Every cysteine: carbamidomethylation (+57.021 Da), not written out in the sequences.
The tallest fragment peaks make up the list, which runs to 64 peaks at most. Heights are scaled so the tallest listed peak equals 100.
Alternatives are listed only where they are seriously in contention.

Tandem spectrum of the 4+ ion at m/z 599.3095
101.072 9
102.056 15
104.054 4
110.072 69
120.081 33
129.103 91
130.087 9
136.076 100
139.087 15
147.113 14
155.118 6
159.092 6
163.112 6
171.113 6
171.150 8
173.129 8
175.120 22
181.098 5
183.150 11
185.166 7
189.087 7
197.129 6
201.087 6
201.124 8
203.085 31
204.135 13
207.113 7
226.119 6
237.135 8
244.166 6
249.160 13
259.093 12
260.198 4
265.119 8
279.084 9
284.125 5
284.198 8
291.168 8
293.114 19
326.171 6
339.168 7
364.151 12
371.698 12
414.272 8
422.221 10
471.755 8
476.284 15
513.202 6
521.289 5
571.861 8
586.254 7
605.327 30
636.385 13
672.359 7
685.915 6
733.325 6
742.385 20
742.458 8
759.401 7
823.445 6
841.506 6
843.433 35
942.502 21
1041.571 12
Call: MM(ox)EEIVKYEALVVTHESTIR
How sure: 0.60
Competing matches: M(ox)MEEIVKYEALVVTHESTIR 0.40
Source protein: Fibrinogen gamma chain (FGG, F6W2Y1); Position in protein: 115-134; Organism: Equus caballus; Neutral mass: 2393.209 Da
Peak annotations (top candidate):
175.120  y1
476.284  y4
605.327  y5
742.385  y6
371.698  y6 2+
843.433  y7
422.221  y7 2+
942.502  y8
471.755  y8 2+
1041.571  y9
521.289  y9 2+
759.401  y13 2+
823.445  y14 2+
279.084  b2
586.254  b5-CH4SO
173.129  int VT-CO
189.087  int ST
201.087  int EA
201.124  int VT
259.093  int EE
265.119  int YE-CO
284.198  int ALV
293.114  int YE
364.151  int YEA
102.056  imm E
104.054  imm M
110.072  imm H
136.076  imm Y

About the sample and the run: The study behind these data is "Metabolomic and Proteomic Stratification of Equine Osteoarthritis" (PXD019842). The sample was taken from Equus caballus. Digestion protease: trypsin. Tandem mass spectra were obtained on Q Exactive.